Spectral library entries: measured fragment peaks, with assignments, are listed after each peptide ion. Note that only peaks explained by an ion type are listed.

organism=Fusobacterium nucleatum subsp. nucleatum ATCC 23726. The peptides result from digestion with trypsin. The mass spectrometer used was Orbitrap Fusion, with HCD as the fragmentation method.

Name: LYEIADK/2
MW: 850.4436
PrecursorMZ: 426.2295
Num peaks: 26
102.055 27 immonium E
129.102 309 y1-H2O
130.086 196 y1-NH3
136.076 999 immonium Y
147.113 409 y1
157.134 50 int IA-CO
185.129 47 int IA
187.072 37 int AD
215.139 226 int EI-CO
225.124 49 int EI-H2O
243.134 88 int EI
244.130 63 y2-H2O
245.114 39 y2-NH3
249.160 405 a2
262.140 403 y2
265.119 162 int YE-CO
277.155 58 b2
293.114 353 int YE
300.156 45 int IAD
315.167 36 y3-H2O
333.178 464 y3
406.198 60 b3
446.262 184 y4
557.294 98 y5-H2O
575.305 138 y5
738.368 93 y6
Confidence: 99%

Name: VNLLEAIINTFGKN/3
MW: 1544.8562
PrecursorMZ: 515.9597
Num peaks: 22
186.124 999 a2
197.092 116 b2-NH3
214.119 739 b2
261.157 194 y2
314.172 347 int LEA
318.178 640 y3
327.203 282 b3
332.156 99 y6-NH3++
333.193 155 int FGK
341.219 244 int NLL
420.187 159 int NTFG
427.257 132 int LLEA
465.246 341 y4
470.262 177 int NLLE
548.284 219 y5-H2O
566.296 251 y5
623.342 135 b6-NH3
640.366 282 b6
662.328 216 y6-H2O
663.313 179 y6-NH3
680.336 371 y6
793.422 132 y7
Confidence: 99%